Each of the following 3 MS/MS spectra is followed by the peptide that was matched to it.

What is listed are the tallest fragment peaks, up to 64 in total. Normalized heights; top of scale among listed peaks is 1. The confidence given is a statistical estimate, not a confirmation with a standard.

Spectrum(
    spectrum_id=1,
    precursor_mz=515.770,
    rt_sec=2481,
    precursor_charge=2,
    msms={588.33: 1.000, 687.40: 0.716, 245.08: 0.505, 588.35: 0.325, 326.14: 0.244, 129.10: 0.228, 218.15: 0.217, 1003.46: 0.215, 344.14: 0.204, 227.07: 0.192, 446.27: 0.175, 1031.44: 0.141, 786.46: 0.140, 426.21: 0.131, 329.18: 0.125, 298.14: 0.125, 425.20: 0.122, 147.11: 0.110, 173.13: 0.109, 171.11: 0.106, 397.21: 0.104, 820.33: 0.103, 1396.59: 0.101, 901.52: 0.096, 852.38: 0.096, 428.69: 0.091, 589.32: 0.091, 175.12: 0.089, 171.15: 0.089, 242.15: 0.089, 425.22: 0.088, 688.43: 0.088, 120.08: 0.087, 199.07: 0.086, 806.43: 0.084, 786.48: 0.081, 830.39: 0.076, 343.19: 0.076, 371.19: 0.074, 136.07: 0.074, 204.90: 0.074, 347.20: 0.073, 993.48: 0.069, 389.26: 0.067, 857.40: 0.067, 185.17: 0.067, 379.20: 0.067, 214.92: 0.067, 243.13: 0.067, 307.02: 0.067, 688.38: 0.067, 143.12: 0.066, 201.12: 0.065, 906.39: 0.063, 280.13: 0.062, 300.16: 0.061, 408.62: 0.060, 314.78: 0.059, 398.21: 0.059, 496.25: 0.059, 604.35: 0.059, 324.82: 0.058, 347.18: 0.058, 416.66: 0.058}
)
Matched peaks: 588.33 (y6), 687.40 (y7), 245.08 (b2), 326.14 (b3-H2O), 129.10 (y1-H2O), 218.15 (y2), 344.14 (b3), 227.07 (b2-H2O), 446.27 (y4), 329.18 (y3-H2O), 425.20 (b4-H2O), 147.11 (y1), 901.52 (y9), 242.15 (int. VAA), 786.48 (y8), 371.19 (int. AAVE), 347.20 (y3), 201.12 (y2-NH3), 496.25 (b5-H2O)
Proposed peptide: EDVVAAVEAK (confidence 99%)
Modified residues: none

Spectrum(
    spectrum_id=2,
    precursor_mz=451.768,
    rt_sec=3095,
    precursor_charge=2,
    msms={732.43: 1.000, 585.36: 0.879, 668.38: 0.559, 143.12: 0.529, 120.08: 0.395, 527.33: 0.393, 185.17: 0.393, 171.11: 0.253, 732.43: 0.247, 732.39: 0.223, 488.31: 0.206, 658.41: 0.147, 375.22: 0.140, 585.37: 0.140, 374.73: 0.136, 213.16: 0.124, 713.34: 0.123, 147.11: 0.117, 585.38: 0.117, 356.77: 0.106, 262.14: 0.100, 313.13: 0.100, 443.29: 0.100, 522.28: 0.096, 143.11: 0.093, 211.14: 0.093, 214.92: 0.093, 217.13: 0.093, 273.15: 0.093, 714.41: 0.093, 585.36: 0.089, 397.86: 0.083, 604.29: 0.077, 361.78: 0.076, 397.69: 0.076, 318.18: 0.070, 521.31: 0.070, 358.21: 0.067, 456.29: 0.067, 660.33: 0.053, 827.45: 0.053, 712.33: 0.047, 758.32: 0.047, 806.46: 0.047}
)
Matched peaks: 732.43 (y6), 143.12 (a2), 120.08 (imm(F)), 171.11 (b2), 488.31 (y4), 375.22 (y3), 147.11 (y1), 262.14 (y2), 714.41 (y6-H2O), 585.36 (y5), 318.18 (b3), 358.21 (y6-NH3^2)
Proposed peptide: GIFPLLDK (confidence 99%)
Modified residues: none

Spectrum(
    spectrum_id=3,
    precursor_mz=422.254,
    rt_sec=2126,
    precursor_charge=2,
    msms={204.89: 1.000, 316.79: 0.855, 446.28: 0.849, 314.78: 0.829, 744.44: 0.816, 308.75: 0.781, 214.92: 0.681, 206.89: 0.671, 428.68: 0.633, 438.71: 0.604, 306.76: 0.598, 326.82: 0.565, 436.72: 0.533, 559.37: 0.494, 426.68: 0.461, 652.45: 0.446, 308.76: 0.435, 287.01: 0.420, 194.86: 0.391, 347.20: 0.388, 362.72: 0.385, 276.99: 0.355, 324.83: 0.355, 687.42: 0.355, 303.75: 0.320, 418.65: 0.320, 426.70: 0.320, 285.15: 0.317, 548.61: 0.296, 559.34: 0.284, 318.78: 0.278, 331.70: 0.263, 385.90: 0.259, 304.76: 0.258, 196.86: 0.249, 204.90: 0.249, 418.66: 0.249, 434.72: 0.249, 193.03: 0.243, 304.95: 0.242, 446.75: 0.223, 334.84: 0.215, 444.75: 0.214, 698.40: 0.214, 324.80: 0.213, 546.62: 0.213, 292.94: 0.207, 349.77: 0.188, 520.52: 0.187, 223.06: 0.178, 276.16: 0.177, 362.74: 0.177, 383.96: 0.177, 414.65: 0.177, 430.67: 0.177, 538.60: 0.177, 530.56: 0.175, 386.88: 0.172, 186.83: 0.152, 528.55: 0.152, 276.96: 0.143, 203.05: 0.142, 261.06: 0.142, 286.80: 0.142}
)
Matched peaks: 446.28 (y4), 744.44 (y7), 559.37 (y5), 347.20 (y3), 687.42 (y6), 285.15 (b3)
Proposed peptide: VGQLVATR (confidence 90%)
Modified residues: none

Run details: The protease used was trypsin. Measurements were performed with Orbitrap Fusion as the instrument.